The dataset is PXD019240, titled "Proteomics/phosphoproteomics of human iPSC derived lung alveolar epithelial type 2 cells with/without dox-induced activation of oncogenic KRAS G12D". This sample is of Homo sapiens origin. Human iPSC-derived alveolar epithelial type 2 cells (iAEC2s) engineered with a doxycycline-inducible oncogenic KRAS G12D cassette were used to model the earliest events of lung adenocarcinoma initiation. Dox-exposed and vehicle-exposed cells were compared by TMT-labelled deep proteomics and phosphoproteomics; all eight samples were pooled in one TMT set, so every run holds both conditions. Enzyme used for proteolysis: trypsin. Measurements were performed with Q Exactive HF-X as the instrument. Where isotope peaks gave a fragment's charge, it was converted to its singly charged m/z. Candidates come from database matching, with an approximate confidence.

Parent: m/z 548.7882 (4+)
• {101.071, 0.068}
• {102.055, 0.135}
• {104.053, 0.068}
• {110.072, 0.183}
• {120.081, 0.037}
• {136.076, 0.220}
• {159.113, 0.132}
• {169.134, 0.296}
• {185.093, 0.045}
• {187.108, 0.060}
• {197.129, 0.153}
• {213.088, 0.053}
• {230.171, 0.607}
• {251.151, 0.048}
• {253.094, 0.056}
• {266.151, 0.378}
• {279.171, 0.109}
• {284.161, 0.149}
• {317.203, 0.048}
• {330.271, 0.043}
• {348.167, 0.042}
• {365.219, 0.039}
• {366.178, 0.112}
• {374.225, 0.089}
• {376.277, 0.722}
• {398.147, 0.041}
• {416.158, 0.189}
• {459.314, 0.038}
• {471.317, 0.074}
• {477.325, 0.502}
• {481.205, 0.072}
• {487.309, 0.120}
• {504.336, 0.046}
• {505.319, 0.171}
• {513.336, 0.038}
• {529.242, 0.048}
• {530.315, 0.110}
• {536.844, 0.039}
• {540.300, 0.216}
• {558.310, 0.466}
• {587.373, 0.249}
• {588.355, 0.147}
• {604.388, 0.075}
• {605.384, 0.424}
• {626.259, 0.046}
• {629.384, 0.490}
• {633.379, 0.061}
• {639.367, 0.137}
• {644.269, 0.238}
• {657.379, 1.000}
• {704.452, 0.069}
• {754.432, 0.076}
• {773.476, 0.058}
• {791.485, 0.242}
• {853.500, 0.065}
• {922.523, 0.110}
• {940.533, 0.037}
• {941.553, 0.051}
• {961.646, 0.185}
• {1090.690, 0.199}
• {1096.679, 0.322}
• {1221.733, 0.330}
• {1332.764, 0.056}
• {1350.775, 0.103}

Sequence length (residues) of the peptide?
It contains 14 residues.

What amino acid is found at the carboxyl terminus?
The residue is lysine (K).

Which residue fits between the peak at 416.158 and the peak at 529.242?
Here the gap is 113.084, a match for leucine or isoleucine (L/I) with its residue mass of 113.084.

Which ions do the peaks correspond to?
376.277 is y1 +K[+229.1629], 505.319 is y2 +E, 604.388 is y3 +V, 961.646 is y4 +K[+229.1629], 1090.690 is y5 +E, 1221.733 is y6 +M, 1350.775 is y7 +E, 416.158 is b3 +YDH, 529.242 is b4 +L, 644.269 is b5 +D, 487.309 is y2-H2O, 536.844 is y5-H2O++, 1332.764 is y7-H2O, 398.147 is b3-H2O, 626.259 is b5-H2O, 366.178 is internal-DHL, 481.205 is internal-DHLD, 102.055 is imm(E), 104.053 is imm(M), 110.072 is imm(H), 136.076 is imm(Y), 230.171 is cleaved tag

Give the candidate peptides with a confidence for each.
YDHLDPTEMEK[+229.1629]VEK[+229.1629] (secure)

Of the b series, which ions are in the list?
b3, b4 and b5.

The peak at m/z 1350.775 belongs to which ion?
What appears at m/z 1350.775 is y7, namely the last 7 residues (EMEKVEK), charge 1+.

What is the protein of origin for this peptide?
Heat shock 70 kDa protein 4L (HSPA4L, O95757), residues 726 to 739.